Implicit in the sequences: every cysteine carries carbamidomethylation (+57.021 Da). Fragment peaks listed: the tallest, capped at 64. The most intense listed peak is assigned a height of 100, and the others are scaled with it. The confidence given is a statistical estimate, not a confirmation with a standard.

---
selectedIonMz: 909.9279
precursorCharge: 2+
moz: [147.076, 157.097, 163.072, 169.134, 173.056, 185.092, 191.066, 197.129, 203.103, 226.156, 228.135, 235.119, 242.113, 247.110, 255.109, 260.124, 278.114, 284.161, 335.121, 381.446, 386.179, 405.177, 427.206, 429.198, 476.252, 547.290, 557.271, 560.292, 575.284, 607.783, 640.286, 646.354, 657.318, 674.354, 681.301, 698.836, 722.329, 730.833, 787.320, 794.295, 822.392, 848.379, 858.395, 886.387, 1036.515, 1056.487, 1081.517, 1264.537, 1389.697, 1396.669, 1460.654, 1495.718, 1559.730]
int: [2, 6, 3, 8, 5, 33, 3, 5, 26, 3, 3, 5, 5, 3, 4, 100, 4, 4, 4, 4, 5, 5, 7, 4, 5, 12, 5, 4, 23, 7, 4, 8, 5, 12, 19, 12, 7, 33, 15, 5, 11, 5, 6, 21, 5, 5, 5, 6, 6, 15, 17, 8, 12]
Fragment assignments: 163.072 [y2 +SG], 260.124 [y3 +P], 197.129 [b2 +VP], 284.161 [b3 +S], 674.354 [b7], 1036.515 [b10 +PHQ], 657.318 [b12²⁺ +NY], 1460.654 [b13 +M(+15.99)], 730.833 [b13²⁺], 1559.730 [b14 +V], 242.113 [y3-H2O], 1396.669 [b13-CH4SO], 722.329 [b13-NH3²⁺], 169.134 [a2], 646.354 [a7], 278.114 [int. GYG], 405.177 [int. PSGY], 575.284 [int. PSGYGL], 640.286 [int. PHQNY], 787.320 [int. PHQNYM(+15.99)]
First choice: VPSGYGLPHQNYM(+15.99)VPSG
Reliability: 99%
Mods: oxidation on M13
Chemical formula: C81H119N21O25S
Error: +0.3 ppm
Intensity explained: 53%
Bond coverage: 8 of 16
Species: Mus musculus
Measured neutral mass: 1817.841 Da

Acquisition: No enzymatic digestion preceded the measurement of these peptides. Data acquired on Q Exactive.